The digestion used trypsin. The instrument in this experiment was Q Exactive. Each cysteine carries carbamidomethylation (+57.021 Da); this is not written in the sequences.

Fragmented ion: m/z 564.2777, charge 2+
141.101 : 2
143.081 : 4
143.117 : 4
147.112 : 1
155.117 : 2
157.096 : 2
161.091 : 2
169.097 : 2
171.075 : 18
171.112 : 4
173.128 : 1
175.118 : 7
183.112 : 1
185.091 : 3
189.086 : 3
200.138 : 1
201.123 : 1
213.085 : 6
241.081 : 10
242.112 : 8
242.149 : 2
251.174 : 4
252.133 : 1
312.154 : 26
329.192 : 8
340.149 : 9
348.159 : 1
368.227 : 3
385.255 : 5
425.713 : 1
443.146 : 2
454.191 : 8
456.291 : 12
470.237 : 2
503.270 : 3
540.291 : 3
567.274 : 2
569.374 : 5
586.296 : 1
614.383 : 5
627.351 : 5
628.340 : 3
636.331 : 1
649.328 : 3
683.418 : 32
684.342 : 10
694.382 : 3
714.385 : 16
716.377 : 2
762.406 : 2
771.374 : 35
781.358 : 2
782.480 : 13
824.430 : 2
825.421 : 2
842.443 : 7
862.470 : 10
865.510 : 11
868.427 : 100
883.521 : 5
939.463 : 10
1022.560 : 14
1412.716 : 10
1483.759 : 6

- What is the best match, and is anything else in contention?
  TSAPSGSFFAR, high

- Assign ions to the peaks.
  141.101,AP-CO internal
157.096,PS-CO internal
161.091,a2
169.097,AP internal
171.075,b2-H2O
175.118,y1
185.091,PS internal
189.086,b2
242.112,b3-H2O
425.713,y8-H2O^2
470.237,y9^2
540.291,y4
684.342,y6
771.374,y7
868.427,y8
939.463,y9

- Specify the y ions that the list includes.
  y1, y4, y6, y7, y8 and y9.

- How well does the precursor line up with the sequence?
  Computed m/z 564.2776, giving +0.1 ppm error.

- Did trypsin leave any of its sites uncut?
  No missed sites.

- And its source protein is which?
  Growth arrest-specific protein 2 (GAS2, O43903), residues 100 to 110.